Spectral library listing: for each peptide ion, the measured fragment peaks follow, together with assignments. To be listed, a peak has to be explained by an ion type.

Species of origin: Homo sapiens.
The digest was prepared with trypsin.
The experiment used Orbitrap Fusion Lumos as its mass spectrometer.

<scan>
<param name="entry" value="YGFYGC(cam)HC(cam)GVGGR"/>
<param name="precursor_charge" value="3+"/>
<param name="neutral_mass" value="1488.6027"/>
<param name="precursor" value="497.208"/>
<mz>110.072 120.081 133.043 136.076 175.119 177.103 193.098 205.097 221.093 232.141 289.163 355.121 368.162 371.675 381.124 388.232 445.254 451.692 480.201 553.222 561.733 605.283 635.267 663.778 742.344 902.371 959.395 1122.461</mz>
<I>7 31 3 100 4 6 8 2 18 2 10 2 6 14 2 3 18 8 35 2 47 23 18 38 20 5 19 6</I>
<ion>"H immonium" "F immonium" "C(cam) immonium" "Y immonium" "y1" "int GF-CO" "a2" "int GF" "b2" "y2" "y3" "int GC(cam)H" "b3" "y7^2" "int YGC(cam)" "y4" "y5" "y8^2" "y9^2" "y10-NH3^2" "y10^2" "y6" "y11^2" "y12^2" "y7" "y8" "y9" "y10"</ion>
</scan>
Confidence: 99%

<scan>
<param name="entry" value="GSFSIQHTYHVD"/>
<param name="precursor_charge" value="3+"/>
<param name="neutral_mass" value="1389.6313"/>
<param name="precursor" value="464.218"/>
<mz>101.071 110.072 117.066 120.081 145.061 173.129 201.124 207.113 233.114 235.108 274.119 370.173 402.177 441.198 441.696 506.747 533.237 541.259 550.263 623.797 634.283 771.343 882.379 899.401</mz>
<I>7 25 25 100 21 20 8 31 14 10 6 14 7 9 17 9 8 8 33 9 11 20 9 7</I>
<ion>"Q immonium" "H immonium" "a2" "F immonium" "b2" "int SI-CO" "int SI" "int SF-CO" "y2" "int SF" "b3-H2O" "y3" "int HTY" "y7-H2O^2" "y7-NH3^2" "y8^2" "y4" "y9-H2O^2" "y9^2" "y10^2" "y5" "y6" "y7-NH3" "y7"</ion>
</scan>
Confidence: 99%